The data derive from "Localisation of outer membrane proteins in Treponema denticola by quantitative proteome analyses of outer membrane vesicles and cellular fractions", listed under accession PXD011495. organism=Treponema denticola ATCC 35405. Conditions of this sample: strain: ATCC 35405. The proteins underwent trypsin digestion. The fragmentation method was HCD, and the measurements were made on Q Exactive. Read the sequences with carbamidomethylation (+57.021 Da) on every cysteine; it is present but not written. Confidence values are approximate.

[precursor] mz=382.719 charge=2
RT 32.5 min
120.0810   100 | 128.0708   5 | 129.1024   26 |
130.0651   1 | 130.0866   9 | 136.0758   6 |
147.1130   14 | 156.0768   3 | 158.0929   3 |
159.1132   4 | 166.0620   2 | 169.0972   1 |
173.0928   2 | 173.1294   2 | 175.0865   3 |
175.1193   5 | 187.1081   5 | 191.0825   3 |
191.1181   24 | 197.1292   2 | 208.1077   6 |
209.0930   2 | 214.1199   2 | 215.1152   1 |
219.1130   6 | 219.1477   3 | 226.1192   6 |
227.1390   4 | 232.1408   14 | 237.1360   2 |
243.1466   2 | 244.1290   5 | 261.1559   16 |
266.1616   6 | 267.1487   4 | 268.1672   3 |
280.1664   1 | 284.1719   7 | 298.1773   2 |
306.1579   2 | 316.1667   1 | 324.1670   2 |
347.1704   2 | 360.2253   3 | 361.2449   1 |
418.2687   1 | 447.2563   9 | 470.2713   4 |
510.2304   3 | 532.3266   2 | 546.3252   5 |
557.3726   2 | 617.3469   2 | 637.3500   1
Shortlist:
1) AFVSVNK (99%)
PTMs: none; Theoretical neutral mass: 763.4228 Da; Bond coverage: 5 of 6; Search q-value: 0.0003; Taxon: Treponema denticola; Measured neutral mass: 763.423 Da
Explained peaks:
mz,ion
120.0810,immonium F
129.1024,y1-H2O
191.1181,a2
261.1559,y2
147.1130,y1
130.0866,y1-NH3
447.2563,y4
219.1130,b2
546.3252,y5
187.1081,VS internal
244.1290,y2-NH3
159.1132,VS-CO internal
360.2253,y3
214.1199,VN internal
243.1466,y2-H2O
169.0972,VS-H2O internal